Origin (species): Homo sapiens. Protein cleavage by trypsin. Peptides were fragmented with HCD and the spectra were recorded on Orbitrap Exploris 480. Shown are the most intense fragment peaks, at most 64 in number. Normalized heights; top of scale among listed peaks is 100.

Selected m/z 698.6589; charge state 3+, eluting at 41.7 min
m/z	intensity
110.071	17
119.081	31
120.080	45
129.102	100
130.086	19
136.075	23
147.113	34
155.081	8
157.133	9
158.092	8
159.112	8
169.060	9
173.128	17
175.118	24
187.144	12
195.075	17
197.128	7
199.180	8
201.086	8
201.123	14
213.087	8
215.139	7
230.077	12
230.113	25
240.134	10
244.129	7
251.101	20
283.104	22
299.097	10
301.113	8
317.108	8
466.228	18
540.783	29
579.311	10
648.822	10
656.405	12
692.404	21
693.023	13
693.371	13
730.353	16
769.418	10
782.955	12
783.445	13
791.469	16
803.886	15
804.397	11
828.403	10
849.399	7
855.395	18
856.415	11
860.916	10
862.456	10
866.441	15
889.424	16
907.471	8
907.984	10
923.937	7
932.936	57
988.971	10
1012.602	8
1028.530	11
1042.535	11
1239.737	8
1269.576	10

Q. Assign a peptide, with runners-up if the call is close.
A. TQSGNFYTDTLGMAEFRR (99%)

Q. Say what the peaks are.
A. 120.08 F immonium, 136.08 Y immonium, 158.09 y1-NH3, 175.12 y1, 213.09 b2-NH3, 230.11 b2, 540.78 y9^2, 648.82 y11^2, 730.35 y12^2, 803.89 y13^2, 849.40 y7-NH3, 860.92 y14^2, 866.44 y7, 889.42 y15^2, 923.94 y16-H2O^2, 932.94 y16^2

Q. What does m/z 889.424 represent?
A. m/z 889.424 corresponds to y15^2, i.e. the last 15 residues (GNFYTDTLGMAEFRR), charge 2+.